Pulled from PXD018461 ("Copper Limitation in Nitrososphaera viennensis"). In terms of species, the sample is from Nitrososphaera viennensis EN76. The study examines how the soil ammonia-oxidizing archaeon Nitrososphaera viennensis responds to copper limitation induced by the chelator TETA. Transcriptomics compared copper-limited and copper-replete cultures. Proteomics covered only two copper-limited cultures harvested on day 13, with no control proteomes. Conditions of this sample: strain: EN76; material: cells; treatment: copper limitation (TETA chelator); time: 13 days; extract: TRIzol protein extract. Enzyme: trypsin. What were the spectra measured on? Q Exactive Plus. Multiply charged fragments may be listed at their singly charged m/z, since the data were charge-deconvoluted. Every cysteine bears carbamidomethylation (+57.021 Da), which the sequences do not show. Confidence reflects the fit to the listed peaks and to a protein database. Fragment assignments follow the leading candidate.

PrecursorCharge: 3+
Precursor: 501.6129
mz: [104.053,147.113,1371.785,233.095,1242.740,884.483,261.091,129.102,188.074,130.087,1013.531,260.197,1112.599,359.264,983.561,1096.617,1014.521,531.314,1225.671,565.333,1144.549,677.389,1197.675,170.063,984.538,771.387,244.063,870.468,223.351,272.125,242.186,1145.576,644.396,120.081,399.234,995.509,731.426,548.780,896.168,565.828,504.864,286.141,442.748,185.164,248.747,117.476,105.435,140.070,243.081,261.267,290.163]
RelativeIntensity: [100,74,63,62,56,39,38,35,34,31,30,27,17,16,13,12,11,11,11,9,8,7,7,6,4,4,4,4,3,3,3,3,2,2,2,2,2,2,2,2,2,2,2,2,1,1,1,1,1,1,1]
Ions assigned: 104.053: immonium M, 129.102: y1-H2O, 130.087: y1-NH3, 147.113: y1, 233.095: a2, 242.186: y2-H2O, 243.081: b2-H2O, 260.197: y2, 261.091: b2, 272.125: internal GDV, 286.141: internal IGD, 359.264: y3, 399.234: internal IER, 531.314: y5, 565.333: y10++, 644.396: y6, 677.389: y12-H2O++, 731.426: y7, 1242.740: y11, 1371.785: y12
What it could be:
- MEIERLSIGDVLK (high)
Mods: none | Formula: C65H115N17O21S | Intensity explained: 70% | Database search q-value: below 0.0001 | From protein: Putative SirA family protein (NVIE_008180, A0A060HIA9) | Protein positions: 31-43 | Organism: Nitrososphaera viennensis | Neutral mass: 1501.817 Da | Residues whose order the peaks leave open: E4-L6, G9-D10